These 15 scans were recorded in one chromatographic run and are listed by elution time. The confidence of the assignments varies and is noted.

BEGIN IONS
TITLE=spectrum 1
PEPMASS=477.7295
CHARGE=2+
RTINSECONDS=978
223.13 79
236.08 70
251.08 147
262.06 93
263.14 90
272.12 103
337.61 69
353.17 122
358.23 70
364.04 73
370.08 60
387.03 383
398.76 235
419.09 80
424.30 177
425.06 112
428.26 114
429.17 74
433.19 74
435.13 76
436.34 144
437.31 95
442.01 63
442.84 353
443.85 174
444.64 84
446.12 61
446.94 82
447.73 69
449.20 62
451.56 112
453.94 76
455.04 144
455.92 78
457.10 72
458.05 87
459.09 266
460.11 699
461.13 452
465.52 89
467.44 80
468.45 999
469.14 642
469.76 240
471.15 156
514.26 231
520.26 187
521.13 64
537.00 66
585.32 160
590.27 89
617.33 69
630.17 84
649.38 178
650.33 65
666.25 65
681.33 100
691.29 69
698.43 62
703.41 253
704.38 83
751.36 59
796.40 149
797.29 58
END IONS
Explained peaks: 398.76 (y7++), 419.09 (y4), 435.13 (b4), 468.45 (precursor-H2O++), 520.26 (y5), 521.13 (y5 isotope), 649.38 (y6), 650.33 (y6 isotope), 751.36 (b7), 796.40 (y7), 797.29 (y7 isotope)
Likeliest peptide: TGFETSQGK
Reliability: 75%

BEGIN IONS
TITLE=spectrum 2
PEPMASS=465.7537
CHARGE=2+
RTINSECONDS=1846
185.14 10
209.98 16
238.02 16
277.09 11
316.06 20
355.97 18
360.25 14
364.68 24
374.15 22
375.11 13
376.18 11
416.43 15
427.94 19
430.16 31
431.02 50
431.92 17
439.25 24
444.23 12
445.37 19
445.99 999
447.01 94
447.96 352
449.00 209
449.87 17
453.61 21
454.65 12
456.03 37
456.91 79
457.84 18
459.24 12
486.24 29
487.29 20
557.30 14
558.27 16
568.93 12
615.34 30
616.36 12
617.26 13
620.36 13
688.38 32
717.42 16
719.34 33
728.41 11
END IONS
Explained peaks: 364.68 (y7++), 374.15 (y3), 456.91 (precursor-H2O++), 615.34 (y6), 616.36 (y6 isotope)
Likeliest peptide: SDIGALAQR
Reliability: 80%

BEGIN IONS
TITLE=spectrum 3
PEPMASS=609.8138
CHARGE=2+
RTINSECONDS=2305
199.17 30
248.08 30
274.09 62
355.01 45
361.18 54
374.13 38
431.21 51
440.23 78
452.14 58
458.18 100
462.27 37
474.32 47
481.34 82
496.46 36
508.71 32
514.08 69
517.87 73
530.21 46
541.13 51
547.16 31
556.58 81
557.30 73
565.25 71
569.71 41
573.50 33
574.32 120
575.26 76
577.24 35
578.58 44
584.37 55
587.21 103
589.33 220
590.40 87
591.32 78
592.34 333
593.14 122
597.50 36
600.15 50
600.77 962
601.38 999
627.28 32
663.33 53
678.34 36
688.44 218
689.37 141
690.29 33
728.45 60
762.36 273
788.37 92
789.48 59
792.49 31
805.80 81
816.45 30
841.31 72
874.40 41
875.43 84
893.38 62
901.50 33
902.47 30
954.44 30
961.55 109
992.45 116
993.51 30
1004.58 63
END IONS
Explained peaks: 248.08 (y2), 361.18 (y3), 374.13 (a4), 474.32 (y4), 481.34 (y9++), 589.33 (y5), 590.40 (y5 isotope), 600.77 (precursor-H2O++), 688.44 (y6), 841.31 (b8-NH3), 874.40 (y8), 954.44 (b9-NH3), 961.55 (y9)
Likeliest peptide: QESGEVDILTK
Reliability: 95%

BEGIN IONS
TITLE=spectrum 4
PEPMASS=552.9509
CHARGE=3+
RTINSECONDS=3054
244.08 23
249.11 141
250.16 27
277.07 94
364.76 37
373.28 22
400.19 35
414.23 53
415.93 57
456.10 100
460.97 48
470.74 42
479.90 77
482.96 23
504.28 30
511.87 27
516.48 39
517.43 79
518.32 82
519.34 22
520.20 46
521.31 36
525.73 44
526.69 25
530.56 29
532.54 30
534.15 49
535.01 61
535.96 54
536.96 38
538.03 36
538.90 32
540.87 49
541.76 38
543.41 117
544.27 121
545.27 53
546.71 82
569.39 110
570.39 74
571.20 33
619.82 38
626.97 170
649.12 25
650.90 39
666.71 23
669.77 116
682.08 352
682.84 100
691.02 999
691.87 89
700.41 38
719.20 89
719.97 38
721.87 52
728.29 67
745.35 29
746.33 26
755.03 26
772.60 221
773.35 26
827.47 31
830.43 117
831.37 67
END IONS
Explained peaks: 244.08 (y2), 249.11 (a2), 277.07 (b2), 504.28 (y4), 569.39 (y10++), 626.97 (y11++), 682.08 (y12-H2O++), 691.02 (y12++), 728.29 (b6), 772.60 (y13++), 827.47 (b7), 830.43 (y7), 831.37 (y7 isotope)
Likeliest peptide: LYQDAHVPDNFIPK
Reliability: 98%

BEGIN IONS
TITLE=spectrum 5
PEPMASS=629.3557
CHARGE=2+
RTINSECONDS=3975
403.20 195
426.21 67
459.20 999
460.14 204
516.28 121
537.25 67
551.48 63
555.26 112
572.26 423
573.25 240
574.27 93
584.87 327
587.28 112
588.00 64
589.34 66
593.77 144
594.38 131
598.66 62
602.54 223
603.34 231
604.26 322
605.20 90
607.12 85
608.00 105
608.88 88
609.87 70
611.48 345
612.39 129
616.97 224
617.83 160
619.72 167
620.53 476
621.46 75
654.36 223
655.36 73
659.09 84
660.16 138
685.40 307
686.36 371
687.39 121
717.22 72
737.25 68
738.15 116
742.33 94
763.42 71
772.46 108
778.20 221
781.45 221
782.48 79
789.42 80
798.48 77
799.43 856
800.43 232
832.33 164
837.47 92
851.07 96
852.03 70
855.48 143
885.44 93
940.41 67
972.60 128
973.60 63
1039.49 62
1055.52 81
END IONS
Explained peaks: 459.20 (y4), 460.14 (b5), 555.26 (b6-H2O or y5-NH3), 572.26 (y5), 620.53 (precursor-H2O++), 685.40 (y6), 686.36 (b7), 687.39 (b7 isotope), 781.45 (b8-H2O or y7-NH3), 798.48 (y7), 799.43 (b8), 800.43 (b8 isotope), 885.44 (y8), 972.60 (y9), 973.60 (y9 isotope)
Likeliest peptide: DGLSSLLLPSQK
Reliability: 99%

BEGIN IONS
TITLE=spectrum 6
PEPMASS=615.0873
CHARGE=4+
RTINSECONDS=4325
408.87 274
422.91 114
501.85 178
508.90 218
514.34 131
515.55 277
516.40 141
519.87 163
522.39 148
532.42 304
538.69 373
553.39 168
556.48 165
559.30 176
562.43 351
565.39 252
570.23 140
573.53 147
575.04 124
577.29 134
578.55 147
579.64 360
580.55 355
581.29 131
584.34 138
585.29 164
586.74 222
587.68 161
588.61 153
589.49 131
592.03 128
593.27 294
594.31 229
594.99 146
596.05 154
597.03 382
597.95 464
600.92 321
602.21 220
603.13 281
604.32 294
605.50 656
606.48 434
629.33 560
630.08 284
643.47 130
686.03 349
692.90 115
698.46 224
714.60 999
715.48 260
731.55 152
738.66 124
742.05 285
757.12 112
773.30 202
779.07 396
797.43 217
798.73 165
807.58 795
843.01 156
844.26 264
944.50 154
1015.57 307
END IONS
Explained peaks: 422.91 (b7++), 538.69 (y14+++), 562.43 (y15+++), 600.92 (b11++), 629.33 (y10++), 686.03 (y11++), 714.60 (y12++), 773.30 (b6), 779.07 (y13++), 807.58 (y14++), 843.01 (y15++)
Likeliest peptide: LDHLFFAGEGLQIQEFRPVIK
Reliability: 90%

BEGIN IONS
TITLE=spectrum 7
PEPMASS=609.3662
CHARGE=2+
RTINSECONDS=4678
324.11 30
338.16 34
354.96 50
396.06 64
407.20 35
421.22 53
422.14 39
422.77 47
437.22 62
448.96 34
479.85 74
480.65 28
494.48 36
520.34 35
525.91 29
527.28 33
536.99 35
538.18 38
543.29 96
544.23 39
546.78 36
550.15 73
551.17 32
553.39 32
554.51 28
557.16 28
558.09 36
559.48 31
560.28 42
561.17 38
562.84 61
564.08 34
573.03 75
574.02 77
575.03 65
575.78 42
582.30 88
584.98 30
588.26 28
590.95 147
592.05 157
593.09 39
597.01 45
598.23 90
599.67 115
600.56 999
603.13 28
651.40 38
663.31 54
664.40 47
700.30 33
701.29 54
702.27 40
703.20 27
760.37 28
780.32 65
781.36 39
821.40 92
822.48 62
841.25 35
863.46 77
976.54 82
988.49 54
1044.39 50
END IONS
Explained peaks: 338.16 (b3-NH3), 421.22 (y3), 600.56 (precursor-H2O++), 651.40 (b6-NH3), 663.31 (y5), 863.46 (y7), 976.54 (y8)
Likeliest peptide: QIISLLEFVR
Reliability: 70%

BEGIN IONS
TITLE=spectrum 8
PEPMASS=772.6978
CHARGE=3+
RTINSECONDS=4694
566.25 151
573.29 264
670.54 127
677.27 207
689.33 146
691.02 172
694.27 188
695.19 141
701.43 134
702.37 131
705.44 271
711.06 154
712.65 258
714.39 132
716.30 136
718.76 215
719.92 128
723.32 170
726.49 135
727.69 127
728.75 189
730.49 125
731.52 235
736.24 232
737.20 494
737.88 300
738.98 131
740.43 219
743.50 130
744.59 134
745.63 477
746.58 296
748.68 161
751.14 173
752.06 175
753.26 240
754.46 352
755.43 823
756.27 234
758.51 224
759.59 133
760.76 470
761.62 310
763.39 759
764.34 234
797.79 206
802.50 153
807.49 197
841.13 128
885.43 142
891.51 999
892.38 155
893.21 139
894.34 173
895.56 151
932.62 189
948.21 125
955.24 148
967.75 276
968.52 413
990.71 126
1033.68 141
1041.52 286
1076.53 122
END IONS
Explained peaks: 566.25 (y5), 694.27 (y6), 705.44 (b7), 807.49 (y7), 891.51 (b8), 892.38 (b8 isotope), 894.34 (y8), 932.62 (b17++), 955.24 (y18++), 1041.52 (b19++)
Likeliest peptide: C[+57.0215]FVGGLAWATDDQSLQNAFSK via the M+1 peak
Reliability: 90%

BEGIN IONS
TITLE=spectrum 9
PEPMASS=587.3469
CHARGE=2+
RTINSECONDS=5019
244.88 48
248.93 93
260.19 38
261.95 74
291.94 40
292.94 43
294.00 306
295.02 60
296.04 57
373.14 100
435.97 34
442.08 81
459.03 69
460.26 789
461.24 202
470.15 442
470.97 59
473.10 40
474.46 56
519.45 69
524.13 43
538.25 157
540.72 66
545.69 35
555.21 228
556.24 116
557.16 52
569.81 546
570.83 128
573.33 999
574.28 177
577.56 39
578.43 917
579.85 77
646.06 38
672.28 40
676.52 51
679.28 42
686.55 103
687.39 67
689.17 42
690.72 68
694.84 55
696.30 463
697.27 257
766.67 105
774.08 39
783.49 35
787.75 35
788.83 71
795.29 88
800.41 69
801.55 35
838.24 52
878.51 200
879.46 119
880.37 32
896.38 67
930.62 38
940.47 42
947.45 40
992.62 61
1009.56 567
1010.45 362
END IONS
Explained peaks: 260.19 (y2), 373.14 (y3), 460.26 (y4), 461.24 (y4 isotope), 470.15 (b4-H2O), 470.97 (b4-H2O isotope), 555.21 (y5-H2O), 573.33 (y5), 574.28 (y5 isotope), 578.43 (precursor-H2O++), 686.55 (y6), 696.30 (b6-H2O), 800.41 (y7), 896.38 (b8-H2O), 930.62 (y8-NH3), 947.45 (y8), 1009.56 (b9-H2O), 1010.45 (b9-H2O isotope)
Likeliest peptide: EPFNILSLLK
Reliability: 98%

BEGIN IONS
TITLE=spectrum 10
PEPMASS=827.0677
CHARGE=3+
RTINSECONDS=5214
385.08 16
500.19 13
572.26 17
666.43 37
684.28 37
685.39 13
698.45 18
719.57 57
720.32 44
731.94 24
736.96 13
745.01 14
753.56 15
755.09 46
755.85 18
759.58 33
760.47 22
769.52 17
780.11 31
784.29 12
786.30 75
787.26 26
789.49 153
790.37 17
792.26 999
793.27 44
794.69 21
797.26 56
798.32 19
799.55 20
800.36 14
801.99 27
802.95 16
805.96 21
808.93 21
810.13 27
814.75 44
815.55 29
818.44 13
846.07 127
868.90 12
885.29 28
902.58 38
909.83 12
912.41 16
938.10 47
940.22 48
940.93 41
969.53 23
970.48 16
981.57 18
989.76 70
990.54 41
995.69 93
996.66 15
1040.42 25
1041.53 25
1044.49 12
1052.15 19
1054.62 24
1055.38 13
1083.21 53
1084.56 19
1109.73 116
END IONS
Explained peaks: none made
Likeliest peptide: unassigned

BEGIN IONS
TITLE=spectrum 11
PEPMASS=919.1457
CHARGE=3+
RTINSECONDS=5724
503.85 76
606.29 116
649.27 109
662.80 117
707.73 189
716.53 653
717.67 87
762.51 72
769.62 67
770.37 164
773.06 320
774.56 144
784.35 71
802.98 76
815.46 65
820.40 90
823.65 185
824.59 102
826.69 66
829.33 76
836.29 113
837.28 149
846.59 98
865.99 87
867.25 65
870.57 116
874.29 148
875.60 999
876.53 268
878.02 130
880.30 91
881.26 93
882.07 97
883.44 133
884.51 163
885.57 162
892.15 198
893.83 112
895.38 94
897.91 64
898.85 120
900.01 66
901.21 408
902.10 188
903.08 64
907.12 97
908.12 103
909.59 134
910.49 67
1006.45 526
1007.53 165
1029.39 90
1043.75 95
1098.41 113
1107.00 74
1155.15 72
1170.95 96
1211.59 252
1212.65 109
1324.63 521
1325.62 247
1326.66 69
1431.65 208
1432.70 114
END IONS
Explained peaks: 503.85 (y9++), 649.27 (y6), 662.80 (b12++), 716.53 (y13++), 773.06 (y14++), 784.35 (b8), 829.33 (y15++), 875.60 (b16++), 895.38 (b9-NH3), 1006.45 (y9), 1007.53 (y9 isotope), 1098.41 (b10), 1155.15 (b21++), 1211.59 (b11), 1212.65 (b11 isotope), 1324.63 (b12), 1325.62 (b12 isotope), 1431.65 (y13), 1432.70 (y13 isotope)
Likeliest peptide: VGAEANLEQWLLPTNLPFITTGENK
Reliability: 90%

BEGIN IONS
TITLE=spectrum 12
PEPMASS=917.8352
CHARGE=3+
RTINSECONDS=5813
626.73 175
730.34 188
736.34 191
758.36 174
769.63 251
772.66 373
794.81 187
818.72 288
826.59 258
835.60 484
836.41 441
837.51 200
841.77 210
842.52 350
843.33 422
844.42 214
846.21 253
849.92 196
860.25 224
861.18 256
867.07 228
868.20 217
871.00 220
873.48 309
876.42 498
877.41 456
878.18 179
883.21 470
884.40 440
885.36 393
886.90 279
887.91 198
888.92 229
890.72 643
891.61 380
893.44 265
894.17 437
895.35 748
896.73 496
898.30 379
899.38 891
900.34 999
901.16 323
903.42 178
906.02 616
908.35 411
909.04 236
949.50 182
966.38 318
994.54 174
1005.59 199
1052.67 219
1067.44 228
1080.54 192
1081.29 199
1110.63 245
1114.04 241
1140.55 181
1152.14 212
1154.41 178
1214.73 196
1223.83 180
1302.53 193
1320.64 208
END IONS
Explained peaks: 769.63 (y14++), 843.33 (b14++), 890.72 (y16++), 893.44 (b15++), 895.35 (y8), 949.50 (y9-NH3), 966.38 (y9), 1067.44 (y10), 1110.63 (b19++), 1214.73 (b10)
Likeliest peptide: EILQFVELNKFPLITAFTDLNSAK
Reliability: 75%

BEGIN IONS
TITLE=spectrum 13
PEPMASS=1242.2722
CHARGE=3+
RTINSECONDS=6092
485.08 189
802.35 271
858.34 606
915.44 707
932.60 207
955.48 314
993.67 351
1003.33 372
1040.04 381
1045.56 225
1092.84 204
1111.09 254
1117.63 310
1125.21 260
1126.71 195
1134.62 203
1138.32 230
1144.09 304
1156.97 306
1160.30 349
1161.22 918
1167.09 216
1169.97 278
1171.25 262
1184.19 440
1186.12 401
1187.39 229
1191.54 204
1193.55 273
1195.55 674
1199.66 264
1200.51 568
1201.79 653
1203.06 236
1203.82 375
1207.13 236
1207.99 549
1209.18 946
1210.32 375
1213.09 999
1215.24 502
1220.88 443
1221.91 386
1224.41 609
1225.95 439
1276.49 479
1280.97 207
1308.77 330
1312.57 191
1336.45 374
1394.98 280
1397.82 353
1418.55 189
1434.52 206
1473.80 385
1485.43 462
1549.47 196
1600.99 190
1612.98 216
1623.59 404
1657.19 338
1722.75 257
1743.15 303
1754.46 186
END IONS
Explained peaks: none made
Likeliest peptide: unassigned

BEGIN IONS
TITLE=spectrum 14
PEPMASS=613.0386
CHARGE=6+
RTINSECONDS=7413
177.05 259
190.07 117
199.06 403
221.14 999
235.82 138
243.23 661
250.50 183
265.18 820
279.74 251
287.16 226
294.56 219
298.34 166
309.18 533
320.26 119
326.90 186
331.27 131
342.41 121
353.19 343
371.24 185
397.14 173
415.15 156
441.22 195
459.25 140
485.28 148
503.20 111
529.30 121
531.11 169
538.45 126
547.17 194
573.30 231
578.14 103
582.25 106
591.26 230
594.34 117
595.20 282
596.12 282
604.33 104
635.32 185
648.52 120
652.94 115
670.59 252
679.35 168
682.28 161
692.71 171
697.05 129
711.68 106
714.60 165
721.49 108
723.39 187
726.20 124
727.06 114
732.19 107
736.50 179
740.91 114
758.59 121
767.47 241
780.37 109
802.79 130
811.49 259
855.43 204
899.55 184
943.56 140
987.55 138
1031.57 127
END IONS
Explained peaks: none made
Likeliest peptide: not identified

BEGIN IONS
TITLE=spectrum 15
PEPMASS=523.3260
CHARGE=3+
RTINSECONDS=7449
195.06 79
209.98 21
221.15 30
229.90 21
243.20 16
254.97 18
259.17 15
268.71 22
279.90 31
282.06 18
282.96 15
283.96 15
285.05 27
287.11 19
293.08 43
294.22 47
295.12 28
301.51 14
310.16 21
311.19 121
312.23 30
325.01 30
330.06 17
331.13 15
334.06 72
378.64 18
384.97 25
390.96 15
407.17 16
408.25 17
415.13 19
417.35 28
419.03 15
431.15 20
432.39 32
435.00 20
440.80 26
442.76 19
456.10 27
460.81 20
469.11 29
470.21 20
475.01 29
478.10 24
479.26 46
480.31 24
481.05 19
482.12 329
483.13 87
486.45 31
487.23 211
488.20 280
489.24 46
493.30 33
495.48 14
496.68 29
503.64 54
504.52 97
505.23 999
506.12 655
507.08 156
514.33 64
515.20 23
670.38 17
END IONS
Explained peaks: none made
Likeliest peptide: none found

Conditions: Only two runs are present: one labelled as a control and one labelled 'PDSSalt', probably a salt treatment or a different sample type. The sample was digested using trypsin. Fragmentation: CID. Expect fragment mass errors of up to 0.5 m/z.